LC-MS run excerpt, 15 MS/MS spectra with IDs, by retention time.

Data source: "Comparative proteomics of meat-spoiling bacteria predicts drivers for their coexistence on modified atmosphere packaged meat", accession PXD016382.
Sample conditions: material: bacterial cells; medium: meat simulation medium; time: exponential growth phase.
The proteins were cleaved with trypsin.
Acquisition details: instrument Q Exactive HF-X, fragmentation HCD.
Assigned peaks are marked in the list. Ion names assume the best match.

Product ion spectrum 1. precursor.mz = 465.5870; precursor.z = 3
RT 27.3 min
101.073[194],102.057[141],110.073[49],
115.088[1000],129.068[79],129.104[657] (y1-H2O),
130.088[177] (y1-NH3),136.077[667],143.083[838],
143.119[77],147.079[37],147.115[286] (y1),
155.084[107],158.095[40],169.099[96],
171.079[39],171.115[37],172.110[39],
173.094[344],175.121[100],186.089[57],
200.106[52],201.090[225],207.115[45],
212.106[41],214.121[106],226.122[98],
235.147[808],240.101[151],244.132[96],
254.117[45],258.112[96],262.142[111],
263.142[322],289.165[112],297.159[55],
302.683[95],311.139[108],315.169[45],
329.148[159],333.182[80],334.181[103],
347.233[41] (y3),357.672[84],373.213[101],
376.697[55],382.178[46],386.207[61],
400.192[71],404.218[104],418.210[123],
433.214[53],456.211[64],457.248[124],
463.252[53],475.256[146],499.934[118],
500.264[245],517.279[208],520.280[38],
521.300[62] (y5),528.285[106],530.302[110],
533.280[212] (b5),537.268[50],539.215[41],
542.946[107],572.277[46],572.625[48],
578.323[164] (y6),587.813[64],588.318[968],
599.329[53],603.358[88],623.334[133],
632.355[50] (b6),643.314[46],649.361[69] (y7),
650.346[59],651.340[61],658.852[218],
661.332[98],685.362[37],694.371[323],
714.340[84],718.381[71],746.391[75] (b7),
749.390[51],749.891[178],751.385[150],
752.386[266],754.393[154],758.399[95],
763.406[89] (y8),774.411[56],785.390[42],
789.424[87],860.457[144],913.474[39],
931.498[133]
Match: SKVM[+15.9949]AVNAGSSSLK
Certainty: 90%

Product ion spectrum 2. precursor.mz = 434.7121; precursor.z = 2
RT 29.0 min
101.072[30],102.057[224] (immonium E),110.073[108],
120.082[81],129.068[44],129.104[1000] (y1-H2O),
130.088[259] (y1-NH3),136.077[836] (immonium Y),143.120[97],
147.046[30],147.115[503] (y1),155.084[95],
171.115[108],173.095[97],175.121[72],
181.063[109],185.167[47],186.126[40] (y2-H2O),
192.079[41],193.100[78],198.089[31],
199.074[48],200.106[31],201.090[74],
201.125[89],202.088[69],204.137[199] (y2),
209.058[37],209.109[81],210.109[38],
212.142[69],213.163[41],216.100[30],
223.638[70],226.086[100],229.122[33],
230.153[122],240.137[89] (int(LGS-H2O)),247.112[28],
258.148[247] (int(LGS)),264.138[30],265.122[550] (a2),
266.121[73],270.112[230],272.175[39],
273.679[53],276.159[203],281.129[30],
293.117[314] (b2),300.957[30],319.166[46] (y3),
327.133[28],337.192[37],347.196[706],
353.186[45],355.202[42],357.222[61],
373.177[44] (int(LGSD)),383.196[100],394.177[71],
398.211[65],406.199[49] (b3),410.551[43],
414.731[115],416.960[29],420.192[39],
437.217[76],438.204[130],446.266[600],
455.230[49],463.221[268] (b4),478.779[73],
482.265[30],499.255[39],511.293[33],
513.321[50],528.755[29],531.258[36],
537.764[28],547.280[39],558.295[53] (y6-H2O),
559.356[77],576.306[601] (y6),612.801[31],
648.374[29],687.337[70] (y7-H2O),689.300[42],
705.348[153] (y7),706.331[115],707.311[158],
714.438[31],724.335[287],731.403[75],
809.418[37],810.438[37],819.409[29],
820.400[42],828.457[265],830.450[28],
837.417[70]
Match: YELGSDGK
Certainty: 99%

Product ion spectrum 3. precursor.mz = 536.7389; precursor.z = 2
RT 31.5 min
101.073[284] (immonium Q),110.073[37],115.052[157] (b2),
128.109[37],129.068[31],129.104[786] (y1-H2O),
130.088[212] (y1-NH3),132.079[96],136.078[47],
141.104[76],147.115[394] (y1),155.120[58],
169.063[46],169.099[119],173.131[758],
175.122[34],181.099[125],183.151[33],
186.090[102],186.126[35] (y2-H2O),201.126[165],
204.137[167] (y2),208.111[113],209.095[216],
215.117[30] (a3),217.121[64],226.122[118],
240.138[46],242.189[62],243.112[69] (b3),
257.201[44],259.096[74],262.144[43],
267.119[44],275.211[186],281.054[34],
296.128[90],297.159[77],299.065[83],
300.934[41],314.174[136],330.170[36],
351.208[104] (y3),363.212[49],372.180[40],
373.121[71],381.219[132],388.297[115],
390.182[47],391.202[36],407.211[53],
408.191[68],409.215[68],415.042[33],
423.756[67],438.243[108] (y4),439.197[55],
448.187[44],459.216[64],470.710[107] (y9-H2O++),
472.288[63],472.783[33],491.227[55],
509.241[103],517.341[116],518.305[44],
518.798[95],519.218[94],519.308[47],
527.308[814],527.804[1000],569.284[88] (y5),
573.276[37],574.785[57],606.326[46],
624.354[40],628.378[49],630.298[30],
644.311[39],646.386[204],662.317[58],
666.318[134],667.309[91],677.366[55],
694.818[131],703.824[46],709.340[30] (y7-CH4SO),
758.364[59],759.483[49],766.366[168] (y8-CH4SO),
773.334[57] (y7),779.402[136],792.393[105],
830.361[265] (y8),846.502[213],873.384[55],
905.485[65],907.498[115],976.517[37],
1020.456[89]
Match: GGQGGM[+15.9949]MSFGK
Certainty: 95%

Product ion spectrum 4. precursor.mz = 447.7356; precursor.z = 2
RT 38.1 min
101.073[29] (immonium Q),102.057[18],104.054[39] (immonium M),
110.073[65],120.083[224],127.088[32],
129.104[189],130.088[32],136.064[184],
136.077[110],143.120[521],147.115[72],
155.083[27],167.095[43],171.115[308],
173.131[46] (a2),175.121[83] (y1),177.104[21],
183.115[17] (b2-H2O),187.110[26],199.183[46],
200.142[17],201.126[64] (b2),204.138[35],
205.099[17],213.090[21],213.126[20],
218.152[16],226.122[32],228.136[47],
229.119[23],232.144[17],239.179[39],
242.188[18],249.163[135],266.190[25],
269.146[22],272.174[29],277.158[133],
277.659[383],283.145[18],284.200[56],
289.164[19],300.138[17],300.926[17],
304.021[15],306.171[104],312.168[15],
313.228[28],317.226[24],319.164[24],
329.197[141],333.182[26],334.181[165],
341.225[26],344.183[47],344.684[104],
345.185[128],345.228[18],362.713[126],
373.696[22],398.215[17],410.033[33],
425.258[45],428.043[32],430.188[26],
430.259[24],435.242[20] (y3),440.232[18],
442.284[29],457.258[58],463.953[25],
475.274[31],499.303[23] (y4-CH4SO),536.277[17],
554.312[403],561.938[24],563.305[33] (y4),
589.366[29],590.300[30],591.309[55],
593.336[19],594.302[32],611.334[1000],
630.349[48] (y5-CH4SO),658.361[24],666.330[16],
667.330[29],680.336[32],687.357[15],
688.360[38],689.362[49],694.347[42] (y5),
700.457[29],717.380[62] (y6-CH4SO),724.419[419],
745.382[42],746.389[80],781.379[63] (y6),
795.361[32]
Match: ISMQLM[+15.9949]R
Certainty: 90%

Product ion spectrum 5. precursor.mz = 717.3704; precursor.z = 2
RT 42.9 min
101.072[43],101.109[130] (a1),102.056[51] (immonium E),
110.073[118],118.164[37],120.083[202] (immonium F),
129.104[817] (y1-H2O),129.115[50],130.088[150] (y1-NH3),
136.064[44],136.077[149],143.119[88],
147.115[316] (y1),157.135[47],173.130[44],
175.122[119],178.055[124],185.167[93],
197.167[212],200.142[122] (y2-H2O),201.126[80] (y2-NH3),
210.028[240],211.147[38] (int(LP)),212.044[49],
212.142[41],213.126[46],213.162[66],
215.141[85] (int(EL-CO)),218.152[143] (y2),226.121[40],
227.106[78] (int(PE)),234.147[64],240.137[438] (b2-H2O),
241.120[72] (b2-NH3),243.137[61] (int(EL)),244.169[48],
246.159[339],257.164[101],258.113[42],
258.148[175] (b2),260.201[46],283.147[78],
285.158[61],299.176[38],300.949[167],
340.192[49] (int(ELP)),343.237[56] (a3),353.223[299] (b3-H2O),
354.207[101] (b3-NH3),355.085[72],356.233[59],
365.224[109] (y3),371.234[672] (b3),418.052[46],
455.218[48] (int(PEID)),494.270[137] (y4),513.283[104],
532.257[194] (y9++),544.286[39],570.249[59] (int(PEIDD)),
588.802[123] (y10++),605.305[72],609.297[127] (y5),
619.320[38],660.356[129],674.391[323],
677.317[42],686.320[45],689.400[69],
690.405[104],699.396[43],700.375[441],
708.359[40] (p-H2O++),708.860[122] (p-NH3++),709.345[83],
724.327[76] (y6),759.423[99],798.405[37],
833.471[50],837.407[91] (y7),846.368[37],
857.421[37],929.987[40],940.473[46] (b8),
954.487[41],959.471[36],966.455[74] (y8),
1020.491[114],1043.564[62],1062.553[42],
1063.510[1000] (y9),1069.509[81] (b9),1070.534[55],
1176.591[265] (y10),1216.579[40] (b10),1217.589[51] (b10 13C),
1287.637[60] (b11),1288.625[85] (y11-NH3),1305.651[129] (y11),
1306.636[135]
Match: KELPEIDDEFAK
Certainty: 95%
Close rivals: KELPELDDEFAK (confidence 5%)
Mass alone cannot separate the I and L versions.

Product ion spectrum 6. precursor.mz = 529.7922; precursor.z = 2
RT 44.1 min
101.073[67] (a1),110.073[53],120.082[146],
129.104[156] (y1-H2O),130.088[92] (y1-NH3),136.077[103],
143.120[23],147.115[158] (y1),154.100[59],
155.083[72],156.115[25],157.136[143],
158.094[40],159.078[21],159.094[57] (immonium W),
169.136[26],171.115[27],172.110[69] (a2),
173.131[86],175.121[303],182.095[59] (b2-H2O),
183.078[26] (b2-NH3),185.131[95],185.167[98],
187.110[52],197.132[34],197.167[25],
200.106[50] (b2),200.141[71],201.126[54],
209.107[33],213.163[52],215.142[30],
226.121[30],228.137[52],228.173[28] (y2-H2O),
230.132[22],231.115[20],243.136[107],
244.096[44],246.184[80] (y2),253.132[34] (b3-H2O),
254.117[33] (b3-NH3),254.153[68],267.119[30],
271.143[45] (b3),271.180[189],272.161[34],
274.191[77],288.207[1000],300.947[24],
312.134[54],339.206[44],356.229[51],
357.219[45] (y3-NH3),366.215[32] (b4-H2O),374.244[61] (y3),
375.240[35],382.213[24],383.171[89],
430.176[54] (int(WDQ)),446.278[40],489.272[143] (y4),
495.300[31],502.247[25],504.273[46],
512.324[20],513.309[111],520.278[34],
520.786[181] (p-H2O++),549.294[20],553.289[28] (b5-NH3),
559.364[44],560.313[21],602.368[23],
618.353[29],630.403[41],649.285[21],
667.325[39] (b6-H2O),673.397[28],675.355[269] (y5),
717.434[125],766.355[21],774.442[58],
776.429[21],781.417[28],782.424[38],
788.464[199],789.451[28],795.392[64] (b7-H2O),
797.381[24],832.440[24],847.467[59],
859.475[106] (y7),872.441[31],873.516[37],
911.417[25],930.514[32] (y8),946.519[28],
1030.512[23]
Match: QAALWDQVK
Certainty: 99%
Apparently also in the isolation window: ASIASAIAVTR, 2+, precursor 530.32. Ions: 159.08 = b2, 175.12 = y1, 272.16 = b3, 375.24 = y3, 446.28 = y4, 559.36 = y5, 630.40 = y6, 717.43 = y7

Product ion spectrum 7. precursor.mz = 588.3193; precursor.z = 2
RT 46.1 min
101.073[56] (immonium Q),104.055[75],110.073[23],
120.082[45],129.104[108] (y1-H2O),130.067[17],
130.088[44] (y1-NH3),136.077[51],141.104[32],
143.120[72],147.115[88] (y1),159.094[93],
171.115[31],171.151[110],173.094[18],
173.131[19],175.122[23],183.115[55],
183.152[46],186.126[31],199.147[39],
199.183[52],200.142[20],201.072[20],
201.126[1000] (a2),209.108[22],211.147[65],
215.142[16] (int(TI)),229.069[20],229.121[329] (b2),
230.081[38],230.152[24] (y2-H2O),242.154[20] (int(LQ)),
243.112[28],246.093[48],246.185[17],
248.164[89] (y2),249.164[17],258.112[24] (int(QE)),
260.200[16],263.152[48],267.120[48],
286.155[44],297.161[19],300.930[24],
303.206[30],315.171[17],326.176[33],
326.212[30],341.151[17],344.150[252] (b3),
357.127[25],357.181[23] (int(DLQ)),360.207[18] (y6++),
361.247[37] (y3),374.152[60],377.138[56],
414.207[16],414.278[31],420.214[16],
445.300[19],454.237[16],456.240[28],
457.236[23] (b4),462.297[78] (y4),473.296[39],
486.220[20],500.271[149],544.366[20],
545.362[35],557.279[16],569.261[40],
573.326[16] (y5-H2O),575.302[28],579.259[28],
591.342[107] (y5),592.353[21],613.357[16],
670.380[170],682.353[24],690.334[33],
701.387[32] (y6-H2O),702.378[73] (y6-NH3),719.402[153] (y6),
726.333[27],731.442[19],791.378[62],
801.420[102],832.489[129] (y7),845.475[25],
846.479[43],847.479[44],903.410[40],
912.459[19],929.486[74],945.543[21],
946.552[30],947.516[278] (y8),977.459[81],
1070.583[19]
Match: DLDLQETITK
Certainty: 99%

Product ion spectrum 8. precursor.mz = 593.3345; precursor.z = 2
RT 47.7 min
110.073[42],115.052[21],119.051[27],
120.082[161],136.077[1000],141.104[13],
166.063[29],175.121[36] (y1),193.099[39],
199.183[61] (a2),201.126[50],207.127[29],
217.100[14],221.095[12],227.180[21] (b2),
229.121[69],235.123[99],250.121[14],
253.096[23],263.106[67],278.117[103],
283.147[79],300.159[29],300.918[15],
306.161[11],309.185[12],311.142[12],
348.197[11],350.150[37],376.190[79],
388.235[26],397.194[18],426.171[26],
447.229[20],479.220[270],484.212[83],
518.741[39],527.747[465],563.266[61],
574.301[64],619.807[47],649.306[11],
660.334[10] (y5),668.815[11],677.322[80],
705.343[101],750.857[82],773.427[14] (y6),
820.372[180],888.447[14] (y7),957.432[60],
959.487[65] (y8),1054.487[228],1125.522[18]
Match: LIADLEEINR
Certainty: 90%
Apparently also in the isolation window: GGYFDLAPHDMGENVR, 3+, precursor 593.28. Ions: 115.05 = b2, 278.12 = b3, 388.24 = y3, 574.30 = y5, 705.34 = y6, 820.37 = y7, 957.43 = y8, 1054.49 = y9, 1125.52 = y10

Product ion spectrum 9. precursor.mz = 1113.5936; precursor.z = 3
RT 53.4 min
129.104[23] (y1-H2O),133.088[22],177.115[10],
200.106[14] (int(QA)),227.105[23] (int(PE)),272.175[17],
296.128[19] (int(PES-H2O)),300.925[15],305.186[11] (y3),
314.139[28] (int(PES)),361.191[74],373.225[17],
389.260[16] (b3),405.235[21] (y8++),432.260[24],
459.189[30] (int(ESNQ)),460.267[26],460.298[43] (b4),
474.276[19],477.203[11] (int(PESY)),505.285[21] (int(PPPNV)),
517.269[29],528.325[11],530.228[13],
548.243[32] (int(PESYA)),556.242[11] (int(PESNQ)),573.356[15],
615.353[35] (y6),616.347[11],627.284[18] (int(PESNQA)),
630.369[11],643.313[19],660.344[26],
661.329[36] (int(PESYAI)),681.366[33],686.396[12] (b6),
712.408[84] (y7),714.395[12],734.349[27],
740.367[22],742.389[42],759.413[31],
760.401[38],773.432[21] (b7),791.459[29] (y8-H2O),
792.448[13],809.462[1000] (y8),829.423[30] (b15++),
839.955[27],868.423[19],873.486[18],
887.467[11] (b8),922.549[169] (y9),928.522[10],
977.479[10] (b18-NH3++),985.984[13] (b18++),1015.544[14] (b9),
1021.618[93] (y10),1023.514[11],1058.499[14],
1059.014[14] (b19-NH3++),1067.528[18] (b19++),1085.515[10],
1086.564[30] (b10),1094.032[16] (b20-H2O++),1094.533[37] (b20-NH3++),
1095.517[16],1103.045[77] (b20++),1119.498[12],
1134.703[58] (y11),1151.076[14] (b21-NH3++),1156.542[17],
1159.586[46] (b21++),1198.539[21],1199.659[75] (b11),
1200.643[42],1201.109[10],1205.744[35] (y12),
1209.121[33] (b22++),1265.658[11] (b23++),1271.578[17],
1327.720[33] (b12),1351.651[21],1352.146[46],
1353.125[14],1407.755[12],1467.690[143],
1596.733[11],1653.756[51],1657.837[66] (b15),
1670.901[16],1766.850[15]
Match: KLFAPESNQAIQSNEPESYAIVIPPPNVTGK
Certainty: 99%

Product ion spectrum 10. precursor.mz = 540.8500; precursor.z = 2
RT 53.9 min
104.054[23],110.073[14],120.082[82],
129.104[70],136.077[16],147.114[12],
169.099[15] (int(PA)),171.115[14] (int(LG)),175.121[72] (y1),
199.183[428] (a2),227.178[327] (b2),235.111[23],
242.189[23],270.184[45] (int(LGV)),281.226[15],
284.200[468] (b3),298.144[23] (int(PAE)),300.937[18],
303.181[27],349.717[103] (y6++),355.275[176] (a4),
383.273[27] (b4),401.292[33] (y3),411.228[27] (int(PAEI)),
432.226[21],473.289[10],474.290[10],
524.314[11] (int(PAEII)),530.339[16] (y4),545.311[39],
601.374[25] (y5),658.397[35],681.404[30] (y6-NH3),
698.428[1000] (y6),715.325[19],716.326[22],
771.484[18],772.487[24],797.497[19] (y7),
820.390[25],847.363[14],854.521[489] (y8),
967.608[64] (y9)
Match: ILGVPAEIIR
Certainty: 99%
Apparently also in the isolation window: GTHGTNFMILLEQR, 3+, precursor 539.62. Ions: 303.18 = y2, 432.23 = y3, 545.31 = y4, 658.40 = y5, 715.33 = b7, 771.48 = y6

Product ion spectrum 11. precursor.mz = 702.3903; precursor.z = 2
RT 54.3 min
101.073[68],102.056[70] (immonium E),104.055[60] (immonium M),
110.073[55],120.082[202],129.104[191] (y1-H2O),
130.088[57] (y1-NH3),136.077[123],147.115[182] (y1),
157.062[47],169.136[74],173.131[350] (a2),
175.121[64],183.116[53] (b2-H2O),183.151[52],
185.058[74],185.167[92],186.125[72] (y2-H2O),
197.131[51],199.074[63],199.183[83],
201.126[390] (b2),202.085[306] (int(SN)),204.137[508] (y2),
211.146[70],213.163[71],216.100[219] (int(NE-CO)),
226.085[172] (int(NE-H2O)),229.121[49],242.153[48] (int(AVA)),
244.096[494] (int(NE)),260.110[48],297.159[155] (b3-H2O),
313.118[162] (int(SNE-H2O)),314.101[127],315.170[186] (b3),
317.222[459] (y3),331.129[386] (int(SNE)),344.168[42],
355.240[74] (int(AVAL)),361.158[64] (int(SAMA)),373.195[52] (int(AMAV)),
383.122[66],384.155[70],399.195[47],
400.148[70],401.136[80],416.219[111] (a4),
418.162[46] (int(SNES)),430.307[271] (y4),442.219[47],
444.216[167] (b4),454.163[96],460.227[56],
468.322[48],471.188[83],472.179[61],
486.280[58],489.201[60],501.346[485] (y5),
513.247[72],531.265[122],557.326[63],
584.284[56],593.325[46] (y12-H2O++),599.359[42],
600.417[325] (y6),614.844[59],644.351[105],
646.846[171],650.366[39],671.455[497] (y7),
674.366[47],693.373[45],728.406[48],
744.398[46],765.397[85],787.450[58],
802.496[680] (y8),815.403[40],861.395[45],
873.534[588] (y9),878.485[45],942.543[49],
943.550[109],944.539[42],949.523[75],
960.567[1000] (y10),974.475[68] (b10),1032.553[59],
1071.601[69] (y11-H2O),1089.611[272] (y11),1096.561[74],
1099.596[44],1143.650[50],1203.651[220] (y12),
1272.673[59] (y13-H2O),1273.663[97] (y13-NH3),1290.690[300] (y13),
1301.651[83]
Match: ISNESAMAVALLGK
Certainty: 99%

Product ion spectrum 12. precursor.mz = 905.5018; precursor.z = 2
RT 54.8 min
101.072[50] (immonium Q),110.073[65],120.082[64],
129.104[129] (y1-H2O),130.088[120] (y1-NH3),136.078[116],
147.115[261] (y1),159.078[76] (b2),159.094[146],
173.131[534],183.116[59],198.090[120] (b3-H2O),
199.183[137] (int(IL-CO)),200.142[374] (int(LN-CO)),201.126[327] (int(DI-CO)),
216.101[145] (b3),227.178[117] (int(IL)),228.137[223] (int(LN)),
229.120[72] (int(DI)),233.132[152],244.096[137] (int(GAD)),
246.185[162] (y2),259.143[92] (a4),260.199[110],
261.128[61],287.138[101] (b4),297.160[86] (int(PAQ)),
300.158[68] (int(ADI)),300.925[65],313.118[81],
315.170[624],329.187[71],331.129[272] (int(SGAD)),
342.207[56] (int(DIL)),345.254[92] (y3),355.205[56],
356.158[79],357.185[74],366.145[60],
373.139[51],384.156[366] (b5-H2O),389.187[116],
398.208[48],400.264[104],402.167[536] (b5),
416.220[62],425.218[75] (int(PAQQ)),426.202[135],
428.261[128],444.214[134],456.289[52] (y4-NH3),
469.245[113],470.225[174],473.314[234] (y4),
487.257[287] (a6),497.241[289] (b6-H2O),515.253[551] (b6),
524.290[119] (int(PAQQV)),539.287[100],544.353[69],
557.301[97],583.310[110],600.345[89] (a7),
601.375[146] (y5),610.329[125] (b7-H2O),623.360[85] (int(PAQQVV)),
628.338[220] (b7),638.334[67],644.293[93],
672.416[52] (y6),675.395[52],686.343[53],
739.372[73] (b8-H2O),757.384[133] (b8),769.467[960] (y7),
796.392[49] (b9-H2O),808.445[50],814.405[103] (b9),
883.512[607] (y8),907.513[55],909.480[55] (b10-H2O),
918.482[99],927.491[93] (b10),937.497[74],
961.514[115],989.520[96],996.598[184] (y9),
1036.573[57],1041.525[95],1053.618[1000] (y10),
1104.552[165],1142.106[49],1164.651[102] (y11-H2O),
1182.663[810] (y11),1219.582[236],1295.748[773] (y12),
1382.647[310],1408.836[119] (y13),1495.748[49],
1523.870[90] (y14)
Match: ASGADILEGLNPAQQVVK
Certainty: 99%

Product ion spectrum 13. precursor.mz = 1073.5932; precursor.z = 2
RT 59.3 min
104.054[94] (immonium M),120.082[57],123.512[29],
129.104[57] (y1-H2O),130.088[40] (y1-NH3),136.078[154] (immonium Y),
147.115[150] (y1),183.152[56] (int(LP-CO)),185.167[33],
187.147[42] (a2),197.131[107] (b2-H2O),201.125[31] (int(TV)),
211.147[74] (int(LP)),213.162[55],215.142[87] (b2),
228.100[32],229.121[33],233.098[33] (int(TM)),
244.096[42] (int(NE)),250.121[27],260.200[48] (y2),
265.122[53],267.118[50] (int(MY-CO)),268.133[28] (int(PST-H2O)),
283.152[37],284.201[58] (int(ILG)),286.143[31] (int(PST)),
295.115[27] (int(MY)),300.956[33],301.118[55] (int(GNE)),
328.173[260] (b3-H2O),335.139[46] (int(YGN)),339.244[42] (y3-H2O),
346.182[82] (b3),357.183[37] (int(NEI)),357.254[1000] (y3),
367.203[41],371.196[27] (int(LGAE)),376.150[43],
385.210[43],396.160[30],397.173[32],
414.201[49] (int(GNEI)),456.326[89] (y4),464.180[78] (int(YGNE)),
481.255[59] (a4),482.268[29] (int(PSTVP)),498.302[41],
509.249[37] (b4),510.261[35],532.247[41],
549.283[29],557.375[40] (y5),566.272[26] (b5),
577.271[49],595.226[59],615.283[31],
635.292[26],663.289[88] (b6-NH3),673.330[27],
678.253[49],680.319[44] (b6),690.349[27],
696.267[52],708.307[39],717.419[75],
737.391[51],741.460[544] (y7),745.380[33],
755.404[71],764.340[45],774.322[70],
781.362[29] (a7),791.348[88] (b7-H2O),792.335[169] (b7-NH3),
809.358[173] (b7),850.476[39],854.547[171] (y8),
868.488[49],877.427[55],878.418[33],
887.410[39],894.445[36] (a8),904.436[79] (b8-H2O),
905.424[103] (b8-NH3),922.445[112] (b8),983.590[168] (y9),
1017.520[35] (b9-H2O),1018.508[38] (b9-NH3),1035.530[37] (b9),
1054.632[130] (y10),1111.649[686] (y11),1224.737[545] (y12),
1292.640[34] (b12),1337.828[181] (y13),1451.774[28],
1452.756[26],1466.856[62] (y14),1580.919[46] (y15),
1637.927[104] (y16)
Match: ITMYGNEILGAELPSTVPLK
Certainty: 99%

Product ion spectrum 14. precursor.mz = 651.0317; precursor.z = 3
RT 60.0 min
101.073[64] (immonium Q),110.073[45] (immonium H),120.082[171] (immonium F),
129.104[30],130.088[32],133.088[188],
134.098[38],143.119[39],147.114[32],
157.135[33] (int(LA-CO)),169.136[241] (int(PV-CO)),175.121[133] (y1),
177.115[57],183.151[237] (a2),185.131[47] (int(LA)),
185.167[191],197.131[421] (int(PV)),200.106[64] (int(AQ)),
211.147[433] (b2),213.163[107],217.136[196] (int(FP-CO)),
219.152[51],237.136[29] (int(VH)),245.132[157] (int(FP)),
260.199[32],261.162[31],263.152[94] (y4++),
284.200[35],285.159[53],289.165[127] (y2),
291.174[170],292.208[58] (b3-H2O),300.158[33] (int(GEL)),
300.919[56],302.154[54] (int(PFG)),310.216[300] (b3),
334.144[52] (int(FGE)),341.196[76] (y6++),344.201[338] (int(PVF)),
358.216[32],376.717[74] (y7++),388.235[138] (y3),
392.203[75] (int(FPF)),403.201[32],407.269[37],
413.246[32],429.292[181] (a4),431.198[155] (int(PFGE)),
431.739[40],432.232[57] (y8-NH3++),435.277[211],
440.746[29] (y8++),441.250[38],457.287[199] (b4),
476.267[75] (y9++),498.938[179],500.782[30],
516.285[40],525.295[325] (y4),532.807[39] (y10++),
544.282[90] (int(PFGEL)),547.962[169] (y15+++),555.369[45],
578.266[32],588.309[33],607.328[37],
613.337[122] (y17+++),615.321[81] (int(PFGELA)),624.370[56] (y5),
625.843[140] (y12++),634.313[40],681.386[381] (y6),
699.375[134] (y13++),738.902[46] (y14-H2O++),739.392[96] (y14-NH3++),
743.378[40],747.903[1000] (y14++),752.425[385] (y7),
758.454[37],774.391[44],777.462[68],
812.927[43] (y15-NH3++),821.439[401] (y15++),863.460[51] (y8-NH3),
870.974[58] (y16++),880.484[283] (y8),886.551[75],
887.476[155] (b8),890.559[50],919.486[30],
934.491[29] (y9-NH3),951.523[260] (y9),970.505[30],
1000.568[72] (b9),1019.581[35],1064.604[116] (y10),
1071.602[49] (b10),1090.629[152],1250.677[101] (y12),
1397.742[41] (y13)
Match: LPVFPFGELAQAGVHVNR
Certainty: 99%
Apparently also in the isolation window: VIAELGDIVFVK, 2+, precursor 651.89. Ions: 147.11 = y1, 213.16 = b2, 284.20 = b3, 413.25 = b4, 777.46 = y7, 1090.63 = y10

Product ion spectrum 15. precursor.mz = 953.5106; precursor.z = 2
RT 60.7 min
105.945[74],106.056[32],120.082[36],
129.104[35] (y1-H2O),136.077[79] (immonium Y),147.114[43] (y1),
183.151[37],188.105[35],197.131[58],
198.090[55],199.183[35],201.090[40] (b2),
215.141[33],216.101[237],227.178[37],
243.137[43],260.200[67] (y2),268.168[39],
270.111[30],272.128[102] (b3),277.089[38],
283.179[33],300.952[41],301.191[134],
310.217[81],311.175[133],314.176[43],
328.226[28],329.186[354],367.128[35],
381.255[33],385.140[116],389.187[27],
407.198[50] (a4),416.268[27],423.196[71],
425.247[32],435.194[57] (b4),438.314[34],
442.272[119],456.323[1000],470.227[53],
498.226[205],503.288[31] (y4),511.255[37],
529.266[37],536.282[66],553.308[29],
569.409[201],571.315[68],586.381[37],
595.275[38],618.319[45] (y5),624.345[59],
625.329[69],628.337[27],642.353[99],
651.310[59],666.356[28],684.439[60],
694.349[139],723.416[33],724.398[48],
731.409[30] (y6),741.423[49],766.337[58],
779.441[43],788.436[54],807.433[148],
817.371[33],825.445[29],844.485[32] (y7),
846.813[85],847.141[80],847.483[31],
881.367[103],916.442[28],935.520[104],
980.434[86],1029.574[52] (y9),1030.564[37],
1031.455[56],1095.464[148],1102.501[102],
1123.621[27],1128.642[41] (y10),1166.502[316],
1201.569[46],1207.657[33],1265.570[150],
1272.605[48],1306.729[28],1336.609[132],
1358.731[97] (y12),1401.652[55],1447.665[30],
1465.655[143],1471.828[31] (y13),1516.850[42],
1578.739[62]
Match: EAAYITEVNALIDDQIK
Certainty: 90%
Apparently also in the isolation window: NTLIEAVADVDDDLM[+15.9949]EK, 2+, precursor 953.96. Ions: 216.10 = b2, 329.19 = b3, 423.20 = y3, 442.27 = b4, 536.28 = y4, 571.32 = b5, 642.35 = b6, 651.31 = y5, 741.42 = b7, 766.34 = y6, 881.37 = y7, 980.43 = y8, 1095.46 = y9, 1166.50 = y10, 1265.57 = y11, 1336.61 = y12, 1465.66 = y13, 1578.74 = y14